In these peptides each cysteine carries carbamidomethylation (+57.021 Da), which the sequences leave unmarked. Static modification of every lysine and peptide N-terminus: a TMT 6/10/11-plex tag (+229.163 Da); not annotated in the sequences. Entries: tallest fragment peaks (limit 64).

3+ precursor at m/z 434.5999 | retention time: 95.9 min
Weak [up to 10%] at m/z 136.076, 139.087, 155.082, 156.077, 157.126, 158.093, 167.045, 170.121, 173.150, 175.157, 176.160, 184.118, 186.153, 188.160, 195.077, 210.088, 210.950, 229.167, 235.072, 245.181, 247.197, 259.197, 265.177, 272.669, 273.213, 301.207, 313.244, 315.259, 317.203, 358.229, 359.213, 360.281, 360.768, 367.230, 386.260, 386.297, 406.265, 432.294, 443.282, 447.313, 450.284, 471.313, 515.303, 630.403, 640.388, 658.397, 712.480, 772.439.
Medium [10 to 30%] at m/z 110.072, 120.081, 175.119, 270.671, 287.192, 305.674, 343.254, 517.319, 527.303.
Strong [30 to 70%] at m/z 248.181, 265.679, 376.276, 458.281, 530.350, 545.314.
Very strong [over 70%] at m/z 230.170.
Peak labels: 376.28 (y1), 530.35 (y3), 265.68 (y3²⁺), 343.25 (b1), 458.28 (b2), 545.31 (b3), 658.40 (b4), 772.44 (b5), 527.30 (b3-H2O), 640.39 (b4-H2O), 315.26 (a1), 517.32 (a3), 630.40 (a4), 155.08 (internal-PG), 230.17 (tag ion)
First choice: LDSINPGK, highly likely
PTMs: only the fixed ones | Elemental formula: C52[13C]8H102N12[15N]2O17 | Calculated mass: 1300.7756 Da | Mass error: +1.7 ppm | Share of listed intensity explained: 61% | Bonds covered: 6 of 7 | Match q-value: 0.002 | Protein: Pyrophosphate-dependent fructose-1,6-bisphosphatase (16PFK1, R1B8K3) | Species: Emiliania huxleyi

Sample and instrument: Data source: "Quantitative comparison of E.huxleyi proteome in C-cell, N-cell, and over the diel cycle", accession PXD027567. The biological source of the sample is Emiliania huxleyi. The proteins underwent trypsin digestion. MS/MS on Q Exactive HF, fragmentation by HCD.